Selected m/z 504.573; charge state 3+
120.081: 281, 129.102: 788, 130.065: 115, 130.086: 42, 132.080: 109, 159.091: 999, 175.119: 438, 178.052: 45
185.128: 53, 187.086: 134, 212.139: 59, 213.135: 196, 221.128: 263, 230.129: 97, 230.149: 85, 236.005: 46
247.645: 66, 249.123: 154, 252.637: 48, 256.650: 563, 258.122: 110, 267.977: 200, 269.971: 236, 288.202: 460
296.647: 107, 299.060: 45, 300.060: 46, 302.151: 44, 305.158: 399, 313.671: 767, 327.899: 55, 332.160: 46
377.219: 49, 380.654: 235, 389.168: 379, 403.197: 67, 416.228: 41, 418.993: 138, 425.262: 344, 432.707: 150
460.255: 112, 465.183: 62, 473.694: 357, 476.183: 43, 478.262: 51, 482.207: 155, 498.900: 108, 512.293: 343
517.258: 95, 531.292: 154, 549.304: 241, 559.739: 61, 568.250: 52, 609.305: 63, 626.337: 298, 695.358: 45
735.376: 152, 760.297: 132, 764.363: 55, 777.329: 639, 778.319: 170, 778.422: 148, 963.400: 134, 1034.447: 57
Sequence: KTFTAWC(triox)NSHLR, highly likely
Mods: trioxidation on C7
Formula: C65H98N20O20S
Bonds covered: 10 of 11
Order taken from the database: K1-T2
Identified fragments: 120.081: imm. F | 159.091: imm. W | 175.119: y1 | 212.139: b2-H2O | 213.135: y3²⁺ | 221.128: internal TF-CO | 230.129: internal AW-CO | 230.149: b2 | 247.645: y4-H2O²⁺ | 249.123: internal TF | 256.650: y4²⁺ | 258.122: internal AW | 288.202: y2 | 305.158: y5-NH3²⁺ | 313.671: y5²⁺ | 377.219: b3 | 380.654: y6-NH3²⁺ | 389.168: y6²⁺ | 425.262: y3 | 460.255: b4-H2O | 473.694: y7-NH3²⁺ | 478.262: b4 | 482.207: y7²⁺ | 498.900: prec-NH3³⁺ | 512.293: y4 | 531.292: b5-H2O | 549.304: b5 | 559.739: y9-NH3²⁺ | 568.250: y9²⁺ | 609.305: y5-NH3 | 626.337: y5 | 735.376: b6 | 760.297: y6-NH3 | 777.329: y6 | 963.400: y7 | 1034.447: y8

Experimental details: The analysed material came from Mus musculus. Recorded for this sample: extract: anion exchange (Resource Q) protein complex fraction, SDS-PAGE lane in-gel digest. The protease here was trypsin. MS instrument: Q Exactive | fragmentation: HCD.